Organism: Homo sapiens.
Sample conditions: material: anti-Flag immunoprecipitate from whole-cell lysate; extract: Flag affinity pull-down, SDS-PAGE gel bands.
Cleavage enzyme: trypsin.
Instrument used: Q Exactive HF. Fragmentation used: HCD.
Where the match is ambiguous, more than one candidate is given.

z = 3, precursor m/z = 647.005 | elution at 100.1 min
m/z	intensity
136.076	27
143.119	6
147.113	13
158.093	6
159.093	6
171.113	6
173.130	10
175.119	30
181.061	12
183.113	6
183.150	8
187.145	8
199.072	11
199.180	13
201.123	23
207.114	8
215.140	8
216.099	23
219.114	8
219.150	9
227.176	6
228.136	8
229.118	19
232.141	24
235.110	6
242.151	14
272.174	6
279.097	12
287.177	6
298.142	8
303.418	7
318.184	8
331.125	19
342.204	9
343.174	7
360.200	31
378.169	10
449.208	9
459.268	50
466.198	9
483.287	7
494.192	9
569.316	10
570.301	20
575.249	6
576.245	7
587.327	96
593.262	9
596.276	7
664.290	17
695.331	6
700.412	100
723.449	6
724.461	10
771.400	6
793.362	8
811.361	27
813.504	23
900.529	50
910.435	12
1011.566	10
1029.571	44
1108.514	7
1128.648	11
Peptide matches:
1. SQDYVAFVESLLQVQGR (high)
Chemical formula: C86H135N23O28
Monoisotopic mass: 1937.9847 Da
Intensity explained: 81%
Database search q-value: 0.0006
Source protein: Lysine-specific demethylase 4B (KDM4B, O94953)
Position in protein: 1075-1091
Precursor neutral mass: 1937.993 Da
Assignments:
m/z 175.119: y1
m/z 232.141: y2
m/z 360.200: y3
m/z 459.268: y4
m/z 587.327: y5
m/z 700.412: y6
m/z 813.504: y7
m/z 900.529: y8
m/z 1029.571: y9
m/z 1128.648: y10
m/z 216.099: b2
m/z 331.125: b3
m/z 494.192: b4
m/z 593.262: b5
m/z 664.290: b6
m/z 811.361: b7
m/z 910.435: b8
m/z 158.093: y1-NH3
m/z 343.174: y3-NH3
m/z 570.301: y5-NH3
m/z 1011.566: y9-H2O
m/z 199.072: b2-NH3
m/z 575.249: b5-H2O
m/z 466.198: a4
m/z 143.119: int VA-CO
m/z 171.113: int VA
m/z 173.130: int SL-CO
m/z 183.113: int SL-H2O
m/z 199.180: int LL-CO
m/z 201.123: int SL
m/z 219.114: int AF
m/z 227.176: int LL
m/z 228.136: int QV
m/z 229.118: int VE
m/z 242.151: int LQ
m/z 279.097: int DY
m/z 318.184: int VAF
m/z 378.169: int DYV
m/z 136.076: immonium Y